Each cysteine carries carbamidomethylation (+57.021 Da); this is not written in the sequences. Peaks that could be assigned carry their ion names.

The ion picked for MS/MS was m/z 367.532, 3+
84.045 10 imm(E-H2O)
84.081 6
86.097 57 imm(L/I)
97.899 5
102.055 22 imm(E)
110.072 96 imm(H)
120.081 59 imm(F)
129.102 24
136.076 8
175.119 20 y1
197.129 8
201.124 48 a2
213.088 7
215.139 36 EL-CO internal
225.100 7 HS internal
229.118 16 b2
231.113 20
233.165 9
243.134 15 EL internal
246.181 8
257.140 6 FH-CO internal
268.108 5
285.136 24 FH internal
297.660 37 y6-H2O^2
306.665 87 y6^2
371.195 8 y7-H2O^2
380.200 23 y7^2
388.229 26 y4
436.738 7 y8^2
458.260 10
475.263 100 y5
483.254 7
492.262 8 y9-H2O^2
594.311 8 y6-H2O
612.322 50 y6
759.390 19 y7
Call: VELFHSAAAR
Probability correct: 0.99
Alternative assignments: nothing close
Elemental formula: C49H77N15O14 | Explained intensity: 87% | Taxon: Caenorhabditis elegans | Order not shown by the fragments: V1-E2

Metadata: Sample: Caenorhabditis elegans. Sample conditions: material: whole animals, neuronal proteins labelled by TurboID; genotype: pan-neuronal pkc-1(A160E) gain of function; pan-neuronal TurboID; time: young adult; extract: streptavidin-enriched proteins, total peptides. The proteins underwent trypsin digestion. Instrument: Q Exactive HF (fragmentation by HCD).